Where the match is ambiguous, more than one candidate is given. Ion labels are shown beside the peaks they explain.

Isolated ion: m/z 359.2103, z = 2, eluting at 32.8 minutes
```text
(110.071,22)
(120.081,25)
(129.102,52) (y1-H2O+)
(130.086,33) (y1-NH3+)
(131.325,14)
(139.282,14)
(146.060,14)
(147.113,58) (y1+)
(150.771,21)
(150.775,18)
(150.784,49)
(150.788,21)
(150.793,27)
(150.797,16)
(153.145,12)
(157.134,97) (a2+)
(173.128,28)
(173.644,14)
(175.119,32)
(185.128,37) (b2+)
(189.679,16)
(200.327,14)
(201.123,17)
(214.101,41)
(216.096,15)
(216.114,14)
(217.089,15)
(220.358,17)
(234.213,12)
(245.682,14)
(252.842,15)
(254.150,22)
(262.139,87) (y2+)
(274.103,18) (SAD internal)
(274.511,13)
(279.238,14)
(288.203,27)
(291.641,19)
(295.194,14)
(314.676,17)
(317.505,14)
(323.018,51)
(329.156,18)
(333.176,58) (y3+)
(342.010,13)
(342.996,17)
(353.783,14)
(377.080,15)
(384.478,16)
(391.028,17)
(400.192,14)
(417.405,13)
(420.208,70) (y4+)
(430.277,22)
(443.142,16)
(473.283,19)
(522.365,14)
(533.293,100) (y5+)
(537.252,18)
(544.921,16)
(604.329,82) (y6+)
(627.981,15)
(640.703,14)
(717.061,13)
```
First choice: LALSADK
P(correct): 0.99
Modifications: none
Chemical formula: C31H56N8O11
Precursor error: -1.1 ppm
Explained intensity: 41%
Backbone bonds with an ion: 6 of 6
Species: Chlamydomonas reinhardtii
Measured neutral mass: 716.406 Da

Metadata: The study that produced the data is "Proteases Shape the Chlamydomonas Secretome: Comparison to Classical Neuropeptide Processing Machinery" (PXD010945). Sampled organism(s): Chlamydomonas reinhardtii. Experimental condition: material: soluble secretome of mating gametes; extract: SDS-PAGE gel slice, tryptic digest. Digestion protease: trypsin. Tandem mass spectra were obtained on Orbitrap Fusion.